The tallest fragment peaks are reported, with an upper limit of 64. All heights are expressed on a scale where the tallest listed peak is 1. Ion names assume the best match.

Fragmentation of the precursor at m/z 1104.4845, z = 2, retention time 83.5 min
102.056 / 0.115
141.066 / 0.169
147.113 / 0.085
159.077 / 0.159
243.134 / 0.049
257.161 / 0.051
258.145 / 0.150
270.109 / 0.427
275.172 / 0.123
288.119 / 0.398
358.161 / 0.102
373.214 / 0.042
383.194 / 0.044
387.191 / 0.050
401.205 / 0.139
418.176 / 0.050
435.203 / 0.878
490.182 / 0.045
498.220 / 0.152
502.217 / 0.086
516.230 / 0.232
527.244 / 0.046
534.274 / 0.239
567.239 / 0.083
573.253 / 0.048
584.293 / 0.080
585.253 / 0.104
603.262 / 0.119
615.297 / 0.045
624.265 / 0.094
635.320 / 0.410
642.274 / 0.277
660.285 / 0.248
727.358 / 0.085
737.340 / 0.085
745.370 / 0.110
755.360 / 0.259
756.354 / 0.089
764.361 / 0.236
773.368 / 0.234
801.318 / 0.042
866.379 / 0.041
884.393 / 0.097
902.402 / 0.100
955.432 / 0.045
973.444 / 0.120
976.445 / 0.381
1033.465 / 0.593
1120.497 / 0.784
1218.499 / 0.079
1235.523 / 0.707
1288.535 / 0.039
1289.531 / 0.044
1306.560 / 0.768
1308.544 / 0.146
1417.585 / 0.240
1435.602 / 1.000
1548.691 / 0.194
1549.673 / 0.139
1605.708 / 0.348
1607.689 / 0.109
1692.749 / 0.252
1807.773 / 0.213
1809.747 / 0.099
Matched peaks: 102.056 -> E immonium, 141.066 -> b2-H2O, 147.113 -> y1, 159.077 -> b2, 243.134 -> internal-EL, 257.161 -> y2-H2O, 258.145 -> y2-NH3, 270.109 -> b3-H2O, 275.172 -> y2, 288.119 -> b3, 358.161 -> internal-ELD, 383.194 -> b4-H2O, 387.191 -> internal-SGIE, 401.205 -> b4, 418.176 -> y3-NH3, 435.203 -> y3, 498.220 -> b5-H2O, 516.230 -> b5, 534.274 -> y4, 585.253 -> b6-H2O, 603.262 -> b6, 635.320 -> y5, 642.274 -> b7-H2O, 660.285 -> b7, 745.370 -> a8, 755.360 -> b8-H2O, 764.361 -> y6, 773.368 -> b8, 884.393 -> b9-H2O, 902.402 -> b9, 955.432 -> b10-H2O, 973.444 -> b10, 976.445 -> y8, 1033.465 -> y9, 1120.497 -> y10, 1218.499 -> y11-NH3, 1235.523 -> y11, 1289.531 -> y12-NH3, 1306.560 -> y12, 1417.585 -> y13-H2O, 1435.602 -> y13, 1548.691 -> y14, 1605.708 -> y15, 1692.749 -> y16, 1807.773 -> y17
Candidate: GTELDSGIEADSGPDETVC[+57.0215]QK
Confidence: secure
Elemental formula: C88H142N24O40S | Precursor mass error: +0.4 ppm | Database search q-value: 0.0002 | From protein: Caspase-3 (CASP3, O93417) | Protein positions: 173-193 | Stretches of unproven order: G1-T2, P14-D15

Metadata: Sample details: organism: Gallus gallus; fraction: high-pH fraction 7. Proteins were cut into peptides with trypsin. Spectra were acquired by HCD fragmentation; the instrument was Q Exactive.